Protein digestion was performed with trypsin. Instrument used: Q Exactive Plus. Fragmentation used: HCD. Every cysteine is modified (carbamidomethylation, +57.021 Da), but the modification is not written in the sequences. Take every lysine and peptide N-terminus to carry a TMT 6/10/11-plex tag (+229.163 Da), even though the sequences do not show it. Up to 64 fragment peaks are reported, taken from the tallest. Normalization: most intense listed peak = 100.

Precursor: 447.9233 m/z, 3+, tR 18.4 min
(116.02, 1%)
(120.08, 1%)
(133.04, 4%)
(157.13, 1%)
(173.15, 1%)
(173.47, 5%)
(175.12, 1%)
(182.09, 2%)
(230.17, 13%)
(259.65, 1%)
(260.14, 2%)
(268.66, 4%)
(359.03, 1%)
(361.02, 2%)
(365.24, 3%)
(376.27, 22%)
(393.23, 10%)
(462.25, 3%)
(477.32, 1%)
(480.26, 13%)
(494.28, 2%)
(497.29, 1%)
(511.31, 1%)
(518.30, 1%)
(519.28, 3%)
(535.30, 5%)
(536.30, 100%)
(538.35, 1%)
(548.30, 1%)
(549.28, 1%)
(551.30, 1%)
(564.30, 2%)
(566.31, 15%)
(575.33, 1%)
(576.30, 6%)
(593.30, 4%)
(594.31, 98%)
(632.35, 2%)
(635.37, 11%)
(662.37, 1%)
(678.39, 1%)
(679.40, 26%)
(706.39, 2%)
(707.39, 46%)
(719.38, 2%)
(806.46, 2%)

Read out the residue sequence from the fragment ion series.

The neutral mass calculated from the precursor m/z 447.9233 and charge 3+ is 1340.748 Da.

The y-ion series, read from the C-terminus, with a start of 19.018 (water plus a proton):
y1 376.27: +357.25 = K(+229.16)
y2 536.30: +160.03 = C(+57.02)
y3 635.37: +99.07 = V
How far from the last y ion to MH+? 706.39 = an unread stretch

b ions, from the N-terminus, starting at a proton (1.007):
b1 393.23: +392.22 = Y with the terminal +229.16
b2 480.26: +87.03 = S
b3 594.31: +114.05 = N
b4 707.39: +113.08 = L/I
b5 806.46: +99.07 = V
(MH+ - H2O) less the final b ion: 517.28 = a mass that would fit C(+57.02) + K(+229.16)

With a calculated mass of 1340.753 Da, YSNLVCK is the matched peptide. The mass differences alone cannot distinguish L from I.

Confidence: firm, 99%
Interpreted peaks: 133.04 -> imm(C(cam)) | 230.17 -> tag ion | 260.14 -> y2-NH3++ | 268.66 -> y2++ | 365.24 -> a1 | 376.27 -> y1 | 393.23 -> b1 | 462.25 -> b2-H2O | 480.26 -> b2 | 519.28 -> y2-NH3 | 536.30 -> y2 | 566.31 -> a3 | 576.30 -> b3-H2O | 594.31 -> b3 | 635.37 -> y3 | 679.40 -> a4 | 707.39 -> b4 | 806.46 -> b5